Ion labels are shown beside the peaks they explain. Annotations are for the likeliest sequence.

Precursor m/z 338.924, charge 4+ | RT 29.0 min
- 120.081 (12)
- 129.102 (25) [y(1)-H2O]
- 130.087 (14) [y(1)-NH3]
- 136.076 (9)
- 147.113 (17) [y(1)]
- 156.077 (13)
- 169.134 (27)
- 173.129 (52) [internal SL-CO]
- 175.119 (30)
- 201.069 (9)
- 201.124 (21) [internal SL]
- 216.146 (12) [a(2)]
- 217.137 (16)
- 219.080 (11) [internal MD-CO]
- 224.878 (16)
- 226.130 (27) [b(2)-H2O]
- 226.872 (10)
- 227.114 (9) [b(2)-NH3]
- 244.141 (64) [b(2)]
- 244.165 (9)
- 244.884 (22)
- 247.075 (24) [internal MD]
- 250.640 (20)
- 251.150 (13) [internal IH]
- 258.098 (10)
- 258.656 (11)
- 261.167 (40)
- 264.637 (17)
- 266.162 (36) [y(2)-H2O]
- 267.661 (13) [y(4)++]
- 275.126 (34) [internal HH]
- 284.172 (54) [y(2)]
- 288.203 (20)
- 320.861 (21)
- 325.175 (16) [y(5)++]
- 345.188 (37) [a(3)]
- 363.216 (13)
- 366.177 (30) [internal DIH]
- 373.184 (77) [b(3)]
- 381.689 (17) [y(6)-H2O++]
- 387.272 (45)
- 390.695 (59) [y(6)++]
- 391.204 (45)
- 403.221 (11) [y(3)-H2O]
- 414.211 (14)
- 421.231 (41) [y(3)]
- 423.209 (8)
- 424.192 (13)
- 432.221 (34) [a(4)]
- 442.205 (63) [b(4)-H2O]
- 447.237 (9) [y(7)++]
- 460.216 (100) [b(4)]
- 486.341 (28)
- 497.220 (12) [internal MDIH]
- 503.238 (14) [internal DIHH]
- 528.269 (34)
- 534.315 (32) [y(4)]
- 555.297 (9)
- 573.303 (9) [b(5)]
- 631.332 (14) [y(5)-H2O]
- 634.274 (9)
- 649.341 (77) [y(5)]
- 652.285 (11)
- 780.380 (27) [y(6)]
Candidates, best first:
1. RSESLMDIHHK | 0.99
PTMs: none; Monoisotopic mass: 1351.6667 Da; Intensity explained: 67%; Protein: GPALPP motifs-containing protein 1 (GPALPP1, Q8IXQ4); Position in protein: 272-282; Organism: Homo sapiens; Precursor neutral mass: 1351.667 Da

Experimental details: Sample source (organism): Homo sapiens. Sample details: run type: fraction series; strain: HEK293; material: cells; dose: 250 µg peptide; fraction: 06. Enzyme used for proteolysis: trypsin. The data were collected using HCD fragmentation.